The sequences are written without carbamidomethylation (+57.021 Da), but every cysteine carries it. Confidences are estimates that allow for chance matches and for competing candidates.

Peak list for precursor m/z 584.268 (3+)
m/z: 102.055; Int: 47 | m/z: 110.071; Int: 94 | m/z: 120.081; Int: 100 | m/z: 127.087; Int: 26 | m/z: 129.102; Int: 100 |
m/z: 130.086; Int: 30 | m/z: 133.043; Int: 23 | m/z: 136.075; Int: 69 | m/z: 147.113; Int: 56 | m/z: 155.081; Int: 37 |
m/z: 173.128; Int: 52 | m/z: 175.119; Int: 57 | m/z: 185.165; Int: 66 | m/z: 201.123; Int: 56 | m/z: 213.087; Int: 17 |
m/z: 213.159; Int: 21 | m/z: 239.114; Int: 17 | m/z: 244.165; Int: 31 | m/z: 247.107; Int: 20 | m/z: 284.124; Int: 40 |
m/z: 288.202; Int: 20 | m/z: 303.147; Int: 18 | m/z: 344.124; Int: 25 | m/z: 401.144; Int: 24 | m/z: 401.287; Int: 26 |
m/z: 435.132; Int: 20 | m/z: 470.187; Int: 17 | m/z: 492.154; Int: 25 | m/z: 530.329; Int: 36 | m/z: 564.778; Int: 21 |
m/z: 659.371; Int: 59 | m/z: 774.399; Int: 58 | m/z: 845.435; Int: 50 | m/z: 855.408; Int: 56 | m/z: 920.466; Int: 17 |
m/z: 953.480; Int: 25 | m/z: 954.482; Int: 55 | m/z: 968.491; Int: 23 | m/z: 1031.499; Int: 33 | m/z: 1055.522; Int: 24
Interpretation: EYCGIPGEADEELLR (firm, 99%)
Modifications: only the fixed ones
Calculated mass: 1749.7880 Da
Share of listed intensity explained: 38%
Backbone bonds with an ion: 9 of 14
Ions assigned:
| m/z | ion |
|---|---|
| 102.055 | a1 |
| 133.043 | C(cam) immonium |
| 136.075 | Y immonium |
| 175.119 | y1 |
| 284.124 | internal PGE |
| 288.202 | y2 |
| 401.287 | y3 |
| 435.132 | b3-18 |
| 470.187 | internal PGEAD |
| 492.154 | b4-18 |
| 530.329 | y4 |
| 564.778 | y10^2 |
| 659.371 | y5 |
| 774.399 | y6 |
| 845.435 | y7 |
| 1031.499 | y9 |

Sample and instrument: Protein digestion was performed with trypsin. The data come from Q Exactive HF-X.